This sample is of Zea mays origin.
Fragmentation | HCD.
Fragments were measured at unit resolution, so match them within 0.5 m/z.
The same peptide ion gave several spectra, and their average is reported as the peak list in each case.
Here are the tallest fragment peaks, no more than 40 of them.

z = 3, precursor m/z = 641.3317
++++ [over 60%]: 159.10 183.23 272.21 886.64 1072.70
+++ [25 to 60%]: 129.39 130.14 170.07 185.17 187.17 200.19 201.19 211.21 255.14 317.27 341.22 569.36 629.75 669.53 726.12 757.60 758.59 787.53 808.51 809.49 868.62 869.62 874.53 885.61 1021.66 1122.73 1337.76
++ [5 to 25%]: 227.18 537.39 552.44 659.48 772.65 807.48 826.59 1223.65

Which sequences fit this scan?
* WLTAINTTFSHIEGGFK [secure, 99%]

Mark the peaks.
y5 = 537.39 | y7 = 787.53 | y8 = 874.53 | y9 = 1021.66 | y10 = 1122.73 | y11 = 1223.65 | y12 = 1337.76 | y12^2+ = 669.53 | y13^2+ = 726.12 | y16^2+ = 868.62 | a2 = 272.21 | a7 = 772.65 | imm(W) = 159.10

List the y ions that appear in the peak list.
y5, y7, y8, y9, y10, y11, y12, y13 and y16.

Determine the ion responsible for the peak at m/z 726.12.
m/z 726.12 represents y13^2+, namely the last 13 residues (INTTFSHIEGGFK), charge 2+.